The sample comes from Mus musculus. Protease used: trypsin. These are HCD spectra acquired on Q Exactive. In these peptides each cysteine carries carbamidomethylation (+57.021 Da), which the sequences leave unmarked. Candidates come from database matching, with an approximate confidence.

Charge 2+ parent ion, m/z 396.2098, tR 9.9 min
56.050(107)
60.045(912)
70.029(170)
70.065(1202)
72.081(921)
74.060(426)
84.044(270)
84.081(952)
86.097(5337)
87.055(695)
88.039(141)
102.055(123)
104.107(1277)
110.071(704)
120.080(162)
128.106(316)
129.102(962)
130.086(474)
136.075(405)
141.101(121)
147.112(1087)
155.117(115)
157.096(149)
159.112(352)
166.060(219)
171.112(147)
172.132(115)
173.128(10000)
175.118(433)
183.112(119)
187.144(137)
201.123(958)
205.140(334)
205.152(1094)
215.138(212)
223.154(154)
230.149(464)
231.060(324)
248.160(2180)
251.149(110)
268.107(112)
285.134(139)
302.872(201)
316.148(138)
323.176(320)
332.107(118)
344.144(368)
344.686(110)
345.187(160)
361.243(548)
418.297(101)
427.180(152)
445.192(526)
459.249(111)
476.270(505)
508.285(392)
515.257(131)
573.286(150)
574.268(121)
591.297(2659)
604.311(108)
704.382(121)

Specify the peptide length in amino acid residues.
Residues: 7.

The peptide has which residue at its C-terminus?
K, that is, lysine.

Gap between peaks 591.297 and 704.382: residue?
Gap of 113.085 observed, consistent with residue mass 113.084 for leucine or isoleucine (L/I).

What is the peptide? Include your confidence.
- SLN[Deamidated]DITK | almost certain, 99%

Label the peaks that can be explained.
{"y1+": 147.112, "y2+": 248.160, "y3+": 361.243, "y4+": 476.270, "y5+": 591.297, "y6+": 704.382, "b2+": 201.123, "b3+": 316.148, "y1-H2O+": 129.102, "y1-NH3+": 130.086, "y2-H2O+": 230.149, "y5-H2O+": 573.286, "y5-NH3+": 574.268, "b2-H2O+": 183.112, "a1+": 60.045, "a2+": 173.128, "internal-IT-CO": 187.144, "internal-IT": 215.138, "internal-N[Deamidated]D": 231.060, "internal-LN[Deamidated]D": 344.144, "internal-N[Deamidated]DIT": 445.192, "T immonium": 74.060, "K-NH3 immonium": 84.081, "L/I immonium": 86.097, "D immonium": 88.039}

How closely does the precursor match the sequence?
Theory gives m/z 396.2109; the error is then -2.8 ppm.